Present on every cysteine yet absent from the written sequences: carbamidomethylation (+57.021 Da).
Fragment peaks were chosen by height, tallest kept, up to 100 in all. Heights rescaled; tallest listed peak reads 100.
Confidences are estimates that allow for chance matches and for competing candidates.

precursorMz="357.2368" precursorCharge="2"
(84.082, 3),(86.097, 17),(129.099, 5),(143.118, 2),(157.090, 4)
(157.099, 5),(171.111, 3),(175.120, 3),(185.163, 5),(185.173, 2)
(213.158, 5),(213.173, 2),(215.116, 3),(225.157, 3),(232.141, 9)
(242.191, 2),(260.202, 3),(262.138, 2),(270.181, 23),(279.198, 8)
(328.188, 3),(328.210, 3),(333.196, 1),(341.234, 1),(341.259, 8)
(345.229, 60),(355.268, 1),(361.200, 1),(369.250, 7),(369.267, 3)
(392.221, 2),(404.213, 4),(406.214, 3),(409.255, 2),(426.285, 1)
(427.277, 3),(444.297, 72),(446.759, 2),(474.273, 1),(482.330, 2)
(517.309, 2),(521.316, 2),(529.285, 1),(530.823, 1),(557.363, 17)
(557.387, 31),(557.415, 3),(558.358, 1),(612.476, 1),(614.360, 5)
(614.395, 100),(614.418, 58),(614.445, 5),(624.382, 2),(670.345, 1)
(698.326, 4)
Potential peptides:
#1 VGLVIGR [tentative, 50%]
#2 VGIVIGR [tentative, 50%]
Interpreted peaks for the leading candidate: Imm-L/I at 86.097; b2 at 157.099; y1 at 175.120; y2-NH3 at 215.116; y2 at 232.141; a3 at 242.191; b3 at 270.181; y5 2+ at 279.198; a4 at 341.259; y3 at 345.229; b4 at 369.250; y4-H2O at 426.285; y4-NH3 at 427.277; y4 at 444.297; b5 at 482.330; y5 at 557.387; y6 at 614.395

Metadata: The sample was taken from Homo sapiens. The digestion used trypsin. These spectra were measured on TripleTOF 5600.